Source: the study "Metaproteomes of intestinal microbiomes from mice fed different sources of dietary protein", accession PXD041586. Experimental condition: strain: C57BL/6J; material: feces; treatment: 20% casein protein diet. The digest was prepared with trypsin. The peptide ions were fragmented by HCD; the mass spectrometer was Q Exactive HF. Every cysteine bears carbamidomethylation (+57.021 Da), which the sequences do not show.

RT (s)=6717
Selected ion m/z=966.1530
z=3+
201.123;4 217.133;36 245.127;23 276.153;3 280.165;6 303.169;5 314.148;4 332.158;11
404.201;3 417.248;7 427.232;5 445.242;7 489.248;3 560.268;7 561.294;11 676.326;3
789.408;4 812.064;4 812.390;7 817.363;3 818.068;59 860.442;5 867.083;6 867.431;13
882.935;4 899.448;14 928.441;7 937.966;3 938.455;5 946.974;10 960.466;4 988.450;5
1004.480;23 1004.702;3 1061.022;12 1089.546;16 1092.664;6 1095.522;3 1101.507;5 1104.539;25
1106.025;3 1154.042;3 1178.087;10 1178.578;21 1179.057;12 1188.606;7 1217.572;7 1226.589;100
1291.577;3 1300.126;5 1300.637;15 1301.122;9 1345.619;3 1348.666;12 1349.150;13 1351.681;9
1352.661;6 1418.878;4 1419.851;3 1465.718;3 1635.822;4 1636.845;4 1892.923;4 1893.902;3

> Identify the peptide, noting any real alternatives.
1) LSPFPFSIDQEGNIYVTQALDREEK, confident

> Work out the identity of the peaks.
276.153 [y2], 561.294 [y4], 676.326 [y5], 789.408 [y6], 860.442 [y7], 1089.546 [y9], 1188.606 [y10], 1351.681 [y11], 1635.822 [y14], 882.935 [y15(2+)], 1892.923 [y16], 946.974 [y16(2+)], 1004.480 [y17(2+)], 1061.022 [y18(2+)], 1104.539 [y19(2+)], 1178.087 [y20(2+)], 1226.589 [y21(2+)], 1300.126 [y22(2+)], 867.083 [y22(3+)], 1348.666 [y23(2+)], 201.123 [b2], 445.242 [b4], 937.966 [y16-18(2+)], 938.455 [y16-17(2+)], 1095.522 [y19-18(2+)], 280.165 [b3-18], 427.232 [b4-18], 417.248 [a4], 960.466 [prec-17(3+)], 217.133 [internal PF-28], 245.127 [internal PF], 314.148 [internal SPF-18], 332.158 [internal SPF], 489.248 [internal PFPF], 560.268 [internal PFSID], 1178.578 [y20(2+) M+1], 1300.637 [y22(2+) M+1]